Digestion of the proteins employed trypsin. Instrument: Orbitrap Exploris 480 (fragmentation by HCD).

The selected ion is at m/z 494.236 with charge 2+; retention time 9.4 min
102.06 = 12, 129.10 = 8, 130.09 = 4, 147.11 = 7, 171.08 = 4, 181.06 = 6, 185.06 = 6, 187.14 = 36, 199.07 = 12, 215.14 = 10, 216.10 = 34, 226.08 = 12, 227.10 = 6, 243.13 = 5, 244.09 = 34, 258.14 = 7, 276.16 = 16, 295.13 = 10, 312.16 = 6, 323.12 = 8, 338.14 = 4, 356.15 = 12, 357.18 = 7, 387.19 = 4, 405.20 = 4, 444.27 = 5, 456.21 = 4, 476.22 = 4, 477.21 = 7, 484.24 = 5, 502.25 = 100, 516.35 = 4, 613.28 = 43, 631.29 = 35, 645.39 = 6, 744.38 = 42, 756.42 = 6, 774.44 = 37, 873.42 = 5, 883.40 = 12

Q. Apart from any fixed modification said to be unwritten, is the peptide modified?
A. No, none to report.

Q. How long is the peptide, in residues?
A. It contains 8 residues.

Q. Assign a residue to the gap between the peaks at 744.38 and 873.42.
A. A difference of 129.04 is observed; it matches glutamate (E), residue mass 129.04.

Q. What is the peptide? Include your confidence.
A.
1. NEIEPEEK - near certain

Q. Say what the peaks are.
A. 102.06 [imm(E)] | 129.10 [y1-H2O] | 130.09 [y1-NH3] | 147.11 [y1] | 215.14 [int. EI-CO] | 216.10 [a2] | 226.08 [b2-H2O] | 227.10 [int. EP] | 243.13 [int. EI] | 244.09 [b2] | 258.14 [y2-H2O] | 276.16 [y2] | 338.14 [int. EPE-H2O] | 356.15 [int. EPE] | 357.18 [b3] | 387.19 [y3-H2O] | 405.20 [y3] | 484.24 [y4-H2O] | 502.25 [y4] | 613.28 [y5-H2O] | 631.29 [y5] | 744.38 [y6] | 873.42 [y7]

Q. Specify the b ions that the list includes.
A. b2 and b3.

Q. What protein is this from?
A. Conserved hypothetical archaeal protein (MMP1646, Q6LWR1, Methanococcus maripaludis), residues 109 to 116.

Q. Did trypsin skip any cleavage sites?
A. None were missed.